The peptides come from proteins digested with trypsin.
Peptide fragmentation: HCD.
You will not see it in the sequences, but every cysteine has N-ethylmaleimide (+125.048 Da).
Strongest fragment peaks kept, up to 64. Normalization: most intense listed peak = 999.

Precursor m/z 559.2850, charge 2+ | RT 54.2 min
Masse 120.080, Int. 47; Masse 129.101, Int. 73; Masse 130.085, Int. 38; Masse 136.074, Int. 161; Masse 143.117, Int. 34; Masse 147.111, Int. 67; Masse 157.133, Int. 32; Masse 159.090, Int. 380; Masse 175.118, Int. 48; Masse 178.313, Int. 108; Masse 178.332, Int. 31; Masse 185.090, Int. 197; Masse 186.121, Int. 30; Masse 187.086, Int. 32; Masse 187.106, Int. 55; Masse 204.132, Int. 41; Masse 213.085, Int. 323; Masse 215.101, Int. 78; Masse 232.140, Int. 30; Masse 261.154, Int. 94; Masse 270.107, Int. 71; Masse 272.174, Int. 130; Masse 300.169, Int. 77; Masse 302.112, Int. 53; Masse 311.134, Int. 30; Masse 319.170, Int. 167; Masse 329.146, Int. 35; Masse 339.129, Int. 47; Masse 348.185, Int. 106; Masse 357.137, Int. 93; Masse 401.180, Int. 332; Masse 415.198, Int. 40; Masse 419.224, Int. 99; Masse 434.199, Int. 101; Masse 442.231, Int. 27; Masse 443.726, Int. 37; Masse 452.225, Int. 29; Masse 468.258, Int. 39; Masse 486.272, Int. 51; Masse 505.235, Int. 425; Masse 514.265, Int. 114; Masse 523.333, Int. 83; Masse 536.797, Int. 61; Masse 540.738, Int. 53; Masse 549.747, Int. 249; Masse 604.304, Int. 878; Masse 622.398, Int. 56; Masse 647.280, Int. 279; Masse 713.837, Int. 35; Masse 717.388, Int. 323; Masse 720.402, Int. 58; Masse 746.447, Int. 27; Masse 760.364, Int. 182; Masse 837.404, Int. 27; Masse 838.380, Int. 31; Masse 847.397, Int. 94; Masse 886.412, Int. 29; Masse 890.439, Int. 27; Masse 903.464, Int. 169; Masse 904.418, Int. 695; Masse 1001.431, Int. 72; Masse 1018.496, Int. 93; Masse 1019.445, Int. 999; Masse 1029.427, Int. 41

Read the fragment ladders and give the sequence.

At charge 2+, a precursor m/z of 559.2850 gives a neutral mass of 1116.555 Da.

y ladder as read from the C-terminus, with water plus a proton (19.018) as the base:
y1 175.118: +156.100 = R
y2 232.140: +57.022 = G
y3 319.170: +87.030 = S
y4 434.199: +115.029 = D
y5 505.235: +71.036 = A
y6 604.304: +99.069 = V
y7 717.388: +113.084 = L/I
y8 903.464: +186.076 = W
y9 1018.496: +115.032 = D
Beyond the last y ion, up to the whole peptide (MH+): 99.07 = V

With a proton (1.007) as the starting point, the b ladder from the N-terminus reads:
b2 215.101: +214.094 = a gap that fits D + V (order open)
b3 401.180: +186.079 = W
b4 514.265: +113.085 = L/I

With a calculated mass of 1116.556 Da, VDWIVADSGR is the matched peptide. The mass differences alone cannot distinguish L from I.

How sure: almost certain
Labelled peaks: y6 604.304, y5 505.235, immonium W 159.090, b3 401.180, y7 717.388, y8 903.464, y3 319.170, b4 514.265, y4 434.199, y9 1018.496, b2 215.101, a2 187.106, a4 486.272, y1 175.118, int. DWI 415.198, y8-NH3 2+ 443.726, y2 232.140